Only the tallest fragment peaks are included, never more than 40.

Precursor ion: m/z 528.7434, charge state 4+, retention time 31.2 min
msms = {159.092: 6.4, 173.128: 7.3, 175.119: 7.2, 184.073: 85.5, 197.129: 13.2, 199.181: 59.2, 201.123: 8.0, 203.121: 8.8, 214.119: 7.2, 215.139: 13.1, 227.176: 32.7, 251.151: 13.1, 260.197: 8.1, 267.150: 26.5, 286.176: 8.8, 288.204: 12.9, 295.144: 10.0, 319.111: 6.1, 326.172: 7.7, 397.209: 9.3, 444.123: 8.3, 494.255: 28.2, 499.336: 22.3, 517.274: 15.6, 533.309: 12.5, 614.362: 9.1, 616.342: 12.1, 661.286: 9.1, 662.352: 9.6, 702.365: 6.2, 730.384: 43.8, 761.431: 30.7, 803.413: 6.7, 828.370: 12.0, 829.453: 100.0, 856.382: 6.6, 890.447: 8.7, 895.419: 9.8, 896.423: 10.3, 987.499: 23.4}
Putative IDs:
- LHQFFRDM(ox)DDEESWIK	good
Precursor error: +1.3 ppm | Share of listed intensity explained: 22% | Measured neutral mass: 2110.944 Da | Stretches of unproven order: L1-H2, Q3-R6, D7-D10, S13-W14, I15-K16
What each peak is: 159.092 (immonium W), 251.151 (b2), 260.197 (y2), 533.309 (y4), 661.286 (b10++), 662.352 (y5), 829.453 (b6)

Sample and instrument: The sample material stems from Homo sapiens. Experimental condition: material: gel band of OGT protein; extract: SDS-PAGE in-gel trypsin digest. Peptides were generated by digestion with trypsin. How were the spectra acquired? On Orbitrap Fusion Lumos, using HCD.